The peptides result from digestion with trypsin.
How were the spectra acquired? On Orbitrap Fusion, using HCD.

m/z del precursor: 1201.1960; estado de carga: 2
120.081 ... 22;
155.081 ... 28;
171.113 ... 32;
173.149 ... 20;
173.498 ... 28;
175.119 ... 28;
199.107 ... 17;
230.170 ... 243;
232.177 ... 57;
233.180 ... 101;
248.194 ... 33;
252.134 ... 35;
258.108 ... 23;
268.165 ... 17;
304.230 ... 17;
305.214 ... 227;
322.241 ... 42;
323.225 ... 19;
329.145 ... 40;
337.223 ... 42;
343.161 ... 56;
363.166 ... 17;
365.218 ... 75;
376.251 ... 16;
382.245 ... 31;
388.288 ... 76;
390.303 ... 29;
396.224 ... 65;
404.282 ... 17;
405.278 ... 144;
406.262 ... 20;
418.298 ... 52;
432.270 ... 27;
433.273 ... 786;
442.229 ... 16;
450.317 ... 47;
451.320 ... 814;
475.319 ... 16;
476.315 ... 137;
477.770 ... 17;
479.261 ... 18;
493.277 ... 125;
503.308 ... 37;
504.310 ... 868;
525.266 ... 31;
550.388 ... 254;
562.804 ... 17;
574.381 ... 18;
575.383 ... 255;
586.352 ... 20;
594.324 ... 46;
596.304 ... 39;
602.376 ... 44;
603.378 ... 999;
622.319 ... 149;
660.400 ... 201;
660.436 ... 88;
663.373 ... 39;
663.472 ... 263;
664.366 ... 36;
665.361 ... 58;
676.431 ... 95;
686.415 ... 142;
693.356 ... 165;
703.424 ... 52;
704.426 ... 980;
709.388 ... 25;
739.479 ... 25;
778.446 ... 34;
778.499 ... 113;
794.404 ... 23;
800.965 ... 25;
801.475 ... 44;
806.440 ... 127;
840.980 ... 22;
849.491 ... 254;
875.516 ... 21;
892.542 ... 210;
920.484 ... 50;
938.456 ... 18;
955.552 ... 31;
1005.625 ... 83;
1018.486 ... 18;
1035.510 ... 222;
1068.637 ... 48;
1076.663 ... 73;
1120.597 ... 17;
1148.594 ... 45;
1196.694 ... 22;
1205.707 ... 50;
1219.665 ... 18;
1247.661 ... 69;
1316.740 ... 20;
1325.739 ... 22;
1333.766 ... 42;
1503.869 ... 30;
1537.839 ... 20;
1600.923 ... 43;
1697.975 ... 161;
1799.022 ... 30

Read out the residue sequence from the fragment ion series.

Converting the precursor at m/z 1201.1960 (2+) to neutral mass gives 2400.377 Da.

y series from the C-terminal end, starting value H2O + H+ (19.018):
y1 451.320: +432.302 = K(+304.21)
y2 550.388: +99.068 = V
y3 663.472: +113.084 = L/I
y4 778.499: +115.027 = D
y5 892.542: +114.043 = N
y6 1005.625: +113.083 = L/I
y7 1076.663: +71.038 = A
y8 1205.707: +129.044 = E
y9 1333.766: +128.059 = Q
y11 1503.869: +170.103 = a gap (could be A + V, or G + L/I, in either order)
y12 1600.923: +97.054 = P
y13 1697.975: +97.052 = P
y14 1799.022: +101.047 = T
Step from the last y ion to MH+: 602.36 = an unassigned stretch

b ladder, starting at 1.007 for a proton, read from the N-terminus:
b1 433.273: +432.266 = Q with the terminal +304.21
b2 504.310: +71.037 = A
b3 603.378: +99.068 = V
b4 704.426: +101.048 = T
b5 801.475: +97.049 = P
b7 955.552: +154.077 = a gap (could be G + P, in either order)
b8 1068.637: +113.085 = L/I
b9 1196.694: +128.057 = Q
b10 1325.739: +129.045 = E

b 955.552 plus y 1503.869 differs from the neutral mass plus two protons by 57.03 = G

Match = [TMTpro]-QAVTPPGLQEAINDLVK[TMTpro], mass (calc.) = 2400.387 Da. These steps cannot tell L from I.

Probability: 0.99
Matched peaks:
- 603.378: b3+
- 704.426: b4+
- 504.310: b2+
- 451.320: y1+
- 433.273: b1+
- 663.472: y3+
- 575.383: a3+
- 550.388: y2+
- 849.491: y13++
- 305.214: intact tag
- 892.542: y5+
- 1697.975: y13+
- 622.319: internal-PPGLQE
- 405.278: a1+
- 686.415: b4-H2O+
- 476.315: a2+
- 493.277: internal-PPGLQ
- 778.499: y4+
- 676.431: a4+
- 1005.625: y6+
- 365.218: internal-PPGL
- 1076.663: y7+
- 396.224: internal-PGLQ
- 343.161: internal-IND
- 1205.707: y8+
- 1068.637: b8+
- 801.475: b5+
- 1600.923: y12+
- 1333.766: y9+
- 329.145: internal-QEA
- 596.304: internal-PGLQEA
- 252.134: internal-PPG
- 171.113: internal-AV
- 525.266: internal-PGLQE
- 955.552: b7+
- 1503.869: y11+
- 1799.022: y14+
- 155.081: internal-PG
- 800.965: y12++
- 258.108: internal-QE
- 840.980: y13-NH3++
- 1196.694: b9+
- 1325.739: b10+
- 875.516: y5-NH3+
- 1316.740: y9-NH3+
- 586.352: b3-NH3+
- 199.107: internal-TP
- 268.165: internal-PGL
- 442.229: internal-LQEA